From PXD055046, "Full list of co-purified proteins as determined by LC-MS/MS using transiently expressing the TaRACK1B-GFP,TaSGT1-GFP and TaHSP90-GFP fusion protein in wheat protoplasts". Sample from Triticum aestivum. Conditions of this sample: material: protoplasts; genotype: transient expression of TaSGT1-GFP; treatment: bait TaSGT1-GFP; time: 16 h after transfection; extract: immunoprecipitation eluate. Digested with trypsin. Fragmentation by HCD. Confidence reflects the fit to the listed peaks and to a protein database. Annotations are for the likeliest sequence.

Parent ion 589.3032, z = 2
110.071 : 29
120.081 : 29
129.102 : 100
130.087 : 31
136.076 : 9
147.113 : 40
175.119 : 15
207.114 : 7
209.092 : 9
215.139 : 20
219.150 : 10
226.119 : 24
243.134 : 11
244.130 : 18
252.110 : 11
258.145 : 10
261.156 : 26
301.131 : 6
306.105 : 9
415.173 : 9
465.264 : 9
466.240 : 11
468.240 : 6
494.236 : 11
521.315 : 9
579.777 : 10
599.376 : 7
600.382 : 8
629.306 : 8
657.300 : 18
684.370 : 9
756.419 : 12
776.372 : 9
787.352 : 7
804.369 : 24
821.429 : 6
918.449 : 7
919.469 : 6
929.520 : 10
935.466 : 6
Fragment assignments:
immonium H 110.071
immonium F 120.081
y1-H2O 129.102
y1-NH3 130.087
immonium Y 136.076
y1 147.113
a2 215.139
b2 243.134
y2-NH3 244.130
int(NH) 252.110
y2 261.156
int(HY) 301.131
int(NHY) 415.173
a4 466.240
y7++ 468.240
b4 494.236
a5 629.306
b5 657.300
y5 684.370
a6 776.372
b6 804.369
y6 821.429
y7-NH3 918.449
y7 935.466
Call: IENHYFINK (99%)
Modifications: none
Chemical formula: C55H80N14O15
Theoretical neutral mass: 1176.5928 Da
Bonds covered: 7 of 8
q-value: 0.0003
Residues the ladder does not order: I1-E2